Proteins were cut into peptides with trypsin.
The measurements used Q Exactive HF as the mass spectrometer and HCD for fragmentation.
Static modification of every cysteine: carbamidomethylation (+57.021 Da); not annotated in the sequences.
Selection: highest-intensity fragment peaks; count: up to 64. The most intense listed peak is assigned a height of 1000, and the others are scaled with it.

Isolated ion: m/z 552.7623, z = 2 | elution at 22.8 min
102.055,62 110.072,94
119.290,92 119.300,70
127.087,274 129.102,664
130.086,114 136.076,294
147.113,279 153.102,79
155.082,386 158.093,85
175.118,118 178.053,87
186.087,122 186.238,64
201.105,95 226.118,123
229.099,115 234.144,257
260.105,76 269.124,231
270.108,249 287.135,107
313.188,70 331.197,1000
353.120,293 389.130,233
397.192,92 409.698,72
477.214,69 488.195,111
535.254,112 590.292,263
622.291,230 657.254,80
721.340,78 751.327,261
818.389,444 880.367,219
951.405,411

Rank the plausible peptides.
{"QGTPMCVPSK": "99%"}

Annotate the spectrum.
[(129.10, "y1-H2O"), (130.09, "y1-NH3"), (147.11, "y1"), (158.09, "a2"), (186.09, "b2"), (201.11, "internal PM-CO"), (229.10, "internal PM"), (234.14, "y2"), (260.11, "internal CV"), (269.12, "b3-H2O"), (270.11, "b3-NH3"), (287.14, "b3"), (313.19, "y3-H2O"), (331.20, "y3"), (389.13, "internal PMC"), (409.70, "y7++"), (590.29, "y5"), (657.25, "b6-H2O"), (721.34, "y6"), (818.39, "y7")]

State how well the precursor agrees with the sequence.
Error -0.3 ppm vs. calculated m/z 552.7625.

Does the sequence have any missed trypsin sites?
Zero.